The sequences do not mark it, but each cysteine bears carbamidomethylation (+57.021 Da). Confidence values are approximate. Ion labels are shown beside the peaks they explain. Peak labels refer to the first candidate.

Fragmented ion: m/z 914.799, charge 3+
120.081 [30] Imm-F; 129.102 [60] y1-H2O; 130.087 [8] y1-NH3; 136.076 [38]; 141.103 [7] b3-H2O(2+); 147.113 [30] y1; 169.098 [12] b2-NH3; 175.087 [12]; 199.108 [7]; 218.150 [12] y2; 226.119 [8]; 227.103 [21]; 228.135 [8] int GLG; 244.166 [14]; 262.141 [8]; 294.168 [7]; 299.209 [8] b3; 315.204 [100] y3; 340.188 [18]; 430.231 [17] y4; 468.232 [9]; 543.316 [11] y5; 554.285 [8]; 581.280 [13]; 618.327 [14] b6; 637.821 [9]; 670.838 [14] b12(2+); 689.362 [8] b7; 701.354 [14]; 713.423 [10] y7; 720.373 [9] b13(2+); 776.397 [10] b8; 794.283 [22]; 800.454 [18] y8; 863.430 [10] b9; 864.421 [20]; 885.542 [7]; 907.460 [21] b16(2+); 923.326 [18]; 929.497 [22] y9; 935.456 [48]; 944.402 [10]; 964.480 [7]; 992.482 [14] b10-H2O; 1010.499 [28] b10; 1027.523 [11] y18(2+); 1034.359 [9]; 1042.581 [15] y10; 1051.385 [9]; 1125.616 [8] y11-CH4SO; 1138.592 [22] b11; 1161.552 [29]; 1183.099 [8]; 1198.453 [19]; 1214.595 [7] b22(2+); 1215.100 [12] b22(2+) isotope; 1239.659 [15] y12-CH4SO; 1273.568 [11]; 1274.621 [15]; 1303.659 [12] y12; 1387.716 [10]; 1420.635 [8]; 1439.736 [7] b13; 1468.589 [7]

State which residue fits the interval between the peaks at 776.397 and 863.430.
Gap 87.033: serine (S), residue mass 87.032.

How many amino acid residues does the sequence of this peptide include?
Length: 25 residues.

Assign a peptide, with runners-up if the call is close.
KGLGFDASSFKW(+15.99)VNM(+15.99)IESGIIDPAK
ID confidence: confident

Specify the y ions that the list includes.
y1, y2, y3, y4, y5, y7, y8, y9, y10, y12 and y18.

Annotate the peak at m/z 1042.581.
The signal at m/z 1042.581 corresponds to y10, namely the last 10 residues (IESGIIDPAK), charge 1+.

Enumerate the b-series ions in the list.
b3, b6, b7, b8, b9, b10, b11, b12, b13, b16 and b22.

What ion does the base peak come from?
m/z: 315.204 | Ion: y3 | Description: the last 3 residues (PAK), charge 1+